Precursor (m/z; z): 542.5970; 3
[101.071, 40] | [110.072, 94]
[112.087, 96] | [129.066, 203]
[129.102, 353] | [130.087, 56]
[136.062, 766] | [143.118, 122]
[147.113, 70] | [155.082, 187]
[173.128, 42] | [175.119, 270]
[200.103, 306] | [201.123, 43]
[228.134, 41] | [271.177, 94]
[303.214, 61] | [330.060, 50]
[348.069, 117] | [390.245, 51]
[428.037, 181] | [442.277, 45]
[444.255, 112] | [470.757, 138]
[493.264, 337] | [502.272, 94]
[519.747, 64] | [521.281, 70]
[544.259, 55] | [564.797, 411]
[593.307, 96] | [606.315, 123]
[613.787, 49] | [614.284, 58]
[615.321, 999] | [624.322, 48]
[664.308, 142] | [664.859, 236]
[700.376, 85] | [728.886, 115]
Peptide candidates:
  AGAVTSTPNRNS[Phospho]SKR (more likely than not)
  AGAVTSTPNRNSS[Phospho]KR (less likely)
The peaks do not settle the modification site.
Organism: Homo sapiens
Precursor neutral mass: 1624.769 Da
Ion assignments, taking the likeliest candidate:
- 101.071: a2
- 112.087: imm R-NH3
- 129.066: b2
- 173.128: internal-VT-CO
- 175.119: y1
- 200.103: b3
- 201.123: internal-VT
- 228.134: internal-GAV
- 303.214: y2
- 390.245: y3
- 470.757: y8-H3PO4²⁺
- 519.747: y8²⁺
- 521.281: y9-H3PO4²⁺
- 564.797: y10-H3PO4²⁺
- 613.787: y10²⁺
- 614.284: y10²⁺+i
- 615.321: y11-H3PO4²⁺
- 664.308: y11²⁺
- 664.859: y12-H3PO4²⁺
- 700.376: y13-H3PO4²⁺
- 728.886: y14-H3PO4²⁺

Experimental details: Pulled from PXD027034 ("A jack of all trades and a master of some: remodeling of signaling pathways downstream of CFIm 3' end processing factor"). The sample was sourced from Homo sapiens. Experimental condition: material: cultured cells (cell line). The mass spectrometer used for acquisition was Q Exactive HF.